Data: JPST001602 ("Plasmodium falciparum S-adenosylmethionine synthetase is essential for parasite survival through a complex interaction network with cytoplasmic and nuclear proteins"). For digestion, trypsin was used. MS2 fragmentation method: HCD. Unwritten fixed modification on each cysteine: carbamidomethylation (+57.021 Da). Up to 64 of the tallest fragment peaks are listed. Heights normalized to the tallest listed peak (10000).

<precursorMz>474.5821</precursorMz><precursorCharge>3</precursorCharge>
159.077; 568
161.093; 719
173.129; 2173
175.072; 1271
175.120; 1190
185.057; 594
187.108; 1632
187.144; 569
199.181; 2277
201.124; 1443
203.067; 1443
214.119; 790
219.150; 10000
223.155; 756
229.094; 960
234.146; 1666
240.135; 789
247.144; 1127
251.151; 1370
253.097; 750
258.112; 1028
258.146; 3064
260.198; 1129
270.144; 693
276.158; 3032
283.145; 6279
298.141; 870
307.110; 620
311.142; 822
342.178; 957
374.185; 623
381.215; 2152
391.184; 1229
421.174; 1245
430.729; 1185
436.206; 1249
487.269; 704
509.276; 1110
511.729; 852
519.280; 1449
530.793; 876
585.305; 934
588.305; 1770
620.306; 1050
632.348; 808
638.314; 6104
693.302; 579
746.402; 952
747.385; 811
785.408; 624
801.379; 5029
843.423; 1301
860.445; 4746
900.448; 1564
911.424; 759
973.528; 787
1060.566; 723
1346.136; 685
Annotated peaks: int SI-28 = 173.129, int DS-28 = 175.072, int DS-18 = 185.057, int SI = 201.124, int DS = 203.067, a2 = 219.150, int NN = 229.094, b2 = 247.144, y2-18 = 258.146, y2 = 276.158, int INN = 342.178, y3 = 391.184, y7^2 = 430.729, y8^2 = 487.269, y4 = 519.280, y9^2 = 530.793, y10^2 = 588.305, b11^2 = 638.314, y6 = 746.402, y7-17 = 843.423, y7 = 860.445, y8 = 973.528, y9 = 1060.566
Candidates:
* FVDSINNIKDEK (confidence 0.99)
PTMs: none; Molecular formula: C62H100N16O22; Monoisotopic mass: 1420.7198 Da; Matched intensity: 52%; Bonds covered: 9 of 11; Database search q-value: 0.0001; Observed mass: 1420.724 Da